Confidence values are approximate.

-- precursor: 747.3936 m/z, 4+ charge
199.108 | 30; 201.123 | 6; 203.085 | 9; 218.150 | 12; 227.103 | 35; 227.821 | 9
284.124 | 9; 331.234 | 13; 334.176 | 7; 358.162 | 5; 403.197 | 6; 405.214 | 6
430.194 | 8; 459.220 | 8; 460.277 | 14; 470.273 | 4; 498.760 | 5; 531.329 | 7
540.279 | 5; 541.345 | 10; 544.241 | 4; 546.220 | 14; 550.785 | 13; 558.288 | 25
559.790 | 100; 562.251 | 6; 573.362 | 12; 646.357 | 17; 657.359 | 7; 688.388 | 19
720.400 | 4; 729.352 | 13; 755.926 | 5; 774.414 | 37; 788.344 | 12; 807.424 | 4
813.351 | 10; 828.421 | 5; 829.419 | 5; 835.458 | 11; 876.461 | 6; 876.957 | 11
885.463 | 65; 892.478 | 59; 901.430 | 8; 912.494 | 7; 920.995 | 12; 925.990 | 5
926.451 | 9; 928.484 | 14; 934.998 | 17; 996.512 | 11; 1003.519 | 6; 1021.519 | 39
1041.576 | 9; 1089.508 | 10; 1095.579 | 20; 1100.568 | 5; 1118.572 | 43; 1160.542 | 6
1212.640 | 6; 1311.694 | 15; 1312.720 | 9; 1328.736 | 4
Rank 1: VGVKFDQPGLGNVKAGSDVPEGFDIEIAK
Confidence in the match: 0.99
Chemical formula: C134H212N34O43
Error: +0.2 ppm
Backbone bonds with an ion: 19 of 28
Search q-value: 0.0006
Precursor neutral mass: 2985.545 Da
Residues the ladder does not order: V1-F5, P8-G9, G11-N12, G16-D18, A28-K29
Ions assigned:
199.108 | 30 "int PE-CO"; 201.123 | 6 "y2-NH3"; 203.085 | 9 "?"; 218.150 | 12 "y2"; 227.103 | 35 "int PE"; 227.821 | 9 "?"
284.124 | 9 "int PEG"; 331.234 | 13 "y3"; 334.176 | 7 "?"; 358.162 | 5 "int DIE"; 403.197 | 6 "?"; 405.214 | 6 "?"
430.194 | 8 "?"; 459.220 | 8 "?"; 460.277 | 14 "y4"; 470.273 | 4 "?"; 498.760 | 5 "?"; 531.329 | 7 "b5"
540.279 | 5 "?"; 541.345 | 10 "?"; 544.241 | 4 "?"; 546.220 | 14 "int PEGFD"; 550.785 | 13 "y10-H2O++"; 558.288 | 25 "?"
559.790 | 100 "y10++"; 562.251 | 6 "?"; 573.362 | 12 "y5"; 646.357 | 17 "b6"; 657.359 | 7 "?"; 688.388 | 19 "y6"
720.400 | 4 "b14++"; 729.352 | 13 "?"; 755.926 | 5 "b15++"; 774.414 | 37 "b7"; 788.344 | 12 "?"; 807.424 | 4 "?"
813.351 | 10 "?"; 828.421 | 5 "?"; 829.419 | 5 "y16-H2O++"; 835.458 | 11 "y7"; 876.461 | 6 "b18-H2O++"; 876.957 | 11 "b18-NH3++"
885.463 | 65 "b18++"; 892.478 | 59 "y8"; 901.430 | 8 "?"; 912.494 | 7 "?"; 920.995 | 12 "?"; 925.990 | 5 "b19-H2O++"
926.451 | 9 "?"; 928.484 | 14 "b9"; 934.998 | 17 "b19++"; 996.512 | 11 "?"; 1003.519 | 6 "y9-H2O"; 1021.519 | 39 "y9"
1041.576 | 9 "b10"; 1089.508 | 10 "?"; 1095.579 | 20 "?"; 1100.568 | 5 "y10-H2O"; 1118.572 | 43 "y10"; 1160.542 | 6 "?"
1212.640 | 6 "b12"; 1311.694 | 15 "b13"; 1312.720 | 9 "?"; 1328.736 | 4 "?"

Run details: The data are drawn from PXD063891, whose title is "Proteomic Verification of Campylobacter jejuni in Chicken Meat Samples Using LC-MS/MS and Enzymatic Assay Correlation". The sample: material: bacterial colonies isolated from retail chicken meat; medium: selective agar, microaerobic, 37 °C; extract: whole-cell lysate, in-gel trypsin digest. Proteins were proteolysed with trypsin. Measurements were performed with Orbitrap Exploris 240 as the instrument.